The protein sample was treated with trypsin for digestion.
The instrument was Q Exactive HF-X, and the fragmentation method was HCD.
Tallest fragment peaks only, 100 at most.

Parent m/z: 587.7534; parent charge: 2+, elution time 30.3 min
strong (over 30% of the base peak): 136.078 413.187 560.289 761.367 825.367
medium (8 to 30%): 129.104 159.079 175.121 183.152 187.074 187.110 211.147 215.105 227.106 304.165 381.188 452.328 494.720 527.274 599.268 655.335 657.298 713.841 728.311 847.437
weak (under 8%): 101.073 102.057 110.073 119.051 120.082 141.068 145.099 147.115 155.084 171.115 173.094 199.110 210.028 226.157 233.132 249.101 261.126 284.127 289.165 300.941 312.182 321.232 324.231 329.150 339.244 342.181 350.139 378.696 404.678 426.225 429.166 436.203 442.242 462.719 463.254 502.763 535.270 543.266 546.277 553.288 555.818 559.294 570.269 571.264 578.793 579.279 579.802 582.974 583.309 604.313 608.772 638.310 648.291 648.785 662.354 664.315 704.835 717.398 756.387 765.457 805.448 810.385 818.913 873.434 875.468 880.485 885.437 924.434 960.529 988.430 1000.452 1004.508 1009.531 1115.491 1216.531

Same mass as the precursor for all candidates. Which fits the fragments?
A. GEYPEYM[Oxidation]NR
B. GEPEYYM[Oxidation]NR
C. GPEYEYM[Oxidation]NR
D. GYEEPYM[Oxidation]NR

Candidate A. Matched b and y ions by option: 11 for A, 8 for B, 7 for C and 7 for D.

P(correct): 0.99
Interpreted peaks:
| m/z | ion |
|---|---|
| 102.057 | imm E |
| 136.078 | imm Y |
| 159.079 | a2+ |
| 175.121 | y1+ |
| 187.074 | b2+ |
| 289.165 | y2+ |
| 350.139 | b3+ |
| 381.188 | y6-CH4SO++ |
| 404.678 | y6-NH3++ |
| 413.187 | y6++ |
| 436.203 | y3+ |
| 462.719 | y7-CH4SO++ |
| 494.720 | y7++ |
| 535.270 | y4-CH4SO+ |
| 599.268 | y4+ |
| 664.315 | y5-CH4SO+ |
| 728.311 | y5+ |
| 761.367 | y6-CH4SO+ |
| 825.367 | y6+ |
| 924.434 | y7-CH4SO+ |
| 988.430 | y7+ |